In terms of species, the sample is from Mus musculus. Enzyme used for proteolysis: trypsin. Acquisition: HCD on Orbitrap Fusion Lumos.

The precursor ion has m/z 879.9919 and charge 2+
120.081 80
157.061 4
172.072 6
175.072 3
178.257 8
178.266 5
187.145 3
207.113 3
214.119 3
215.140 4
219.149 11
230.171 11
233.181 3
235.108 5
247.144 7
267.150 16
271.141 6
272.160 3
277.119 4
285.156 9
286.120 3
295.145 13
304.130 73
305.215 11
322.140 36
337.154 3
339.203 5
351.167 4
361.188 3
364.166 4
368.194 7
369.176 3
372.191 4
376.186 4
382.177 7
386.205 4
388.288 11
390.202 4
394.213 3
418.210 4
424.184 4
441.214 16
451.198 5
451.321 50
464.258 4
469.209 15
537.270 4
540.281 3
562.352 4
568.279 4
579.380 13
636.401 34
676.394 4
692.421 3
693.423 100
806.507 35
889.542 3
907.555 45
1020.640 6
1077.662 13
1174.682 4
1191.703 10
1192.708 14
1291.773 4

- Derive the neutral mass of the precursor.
  It comes to 1757.969 Da, via (m/z − 1.00728) × 2.

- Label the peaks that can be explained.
  120.081 is F immonium, 157.061 is b2-H2O, 172.072 is internal-NG, 175.072 is b2, 187.145 is internal-LT-CO, 207.113 is internal-SF-CO, 214.119 is internal-VN, 215.140 is internal-LT, 219.149 is internal-FV-CO, 235.108 is internal-SF, 247.144 is internal-FV, 267.150 is internal-FF-CO, 271.141 is internal-VNG, 272.160 is internal-GLT, 285.156 is internal-NGL, 295.145 is internal-FF, 304.130 is b3-H2O, 305.215 is whole tag, 322.140 is b3, 361.188 is internal-FVN, 364.166 is internal-SFF-H2O, 382.177 is internal-SFF, 386.205 is internal-NGLT, 394.213 is internal-FFV, 418.210 is internal-FVNG, 441.214 is a4, 451.198 is b4-H2O, 451.321 is y1, 469.209 is b4, 540.281 is a5, 562.352 is y2-NH3, 568.279 is b5, 579.380 is y2, 636.401 is y3, 676.394 is y4-NH3, 693.423 is y4, 806.507 is y5, 889.542 is y6-H2O, 907.555 is y6, 1020.640 is y7, 1077.662 is y8, 1174.682 is y9-NH3, 1191.703 is y9, 1192.708 is y9 iso1

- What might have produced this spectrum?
  SSFFVNGLTLGGQK[TMTpro] (0.99)